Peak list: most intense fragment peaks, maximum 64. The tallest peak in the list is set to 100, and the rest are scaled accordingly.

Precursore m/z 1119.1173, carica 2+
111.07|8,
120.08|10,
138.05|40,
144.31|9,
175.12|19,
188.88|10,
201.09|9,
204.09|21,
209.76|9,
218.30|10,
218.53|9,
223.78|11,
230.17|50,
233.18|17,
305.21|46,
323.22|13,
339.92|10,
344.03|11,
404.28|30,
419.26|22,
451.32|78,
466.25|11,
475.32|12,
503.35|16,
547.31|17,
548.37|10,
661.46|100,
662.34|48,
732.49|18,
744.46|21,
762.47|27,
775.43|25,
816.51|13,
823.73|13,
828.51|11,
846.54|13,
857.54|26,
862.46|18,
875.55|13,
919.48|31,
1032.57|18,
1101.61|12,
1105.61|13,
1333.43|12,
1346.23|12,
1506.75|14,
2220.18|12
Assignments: y3 (661.46); y1 (451.32); b4 (662.34); whole tag (305.21); b7 (919.48); b5 (775.43); b1 (419.26); y4 (732.49); b8 (1032.57); b6 (862.46); b3 (547.31); y5 (846.54)
Best match: [TMTpro]-NGADLSGITEENAPLK[TMTpro]
Confidence: 0.99
Close rivals: none in contention
Modified residues: a TMTpro tag on the N-terminus and a TMTpro tag on K16 | Monoisotopic mass: 2236.2196 Da | Error: +0.2 ppm | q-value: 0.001 | Neutral mass: 2236.220 Da

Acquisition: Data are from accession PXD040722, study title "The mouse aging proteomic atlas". The sample comes from Mus musculus. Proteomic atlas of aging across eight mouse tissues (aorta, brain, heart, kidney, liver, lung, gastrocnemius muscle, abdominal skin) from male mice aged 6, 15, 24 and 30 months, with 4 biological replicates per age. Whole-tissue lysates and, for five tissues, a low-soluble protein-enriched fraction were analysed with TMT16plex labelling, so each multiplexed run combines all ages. The sample was digested using trypsin. Instrument = Orbitrap Fusion Lumos.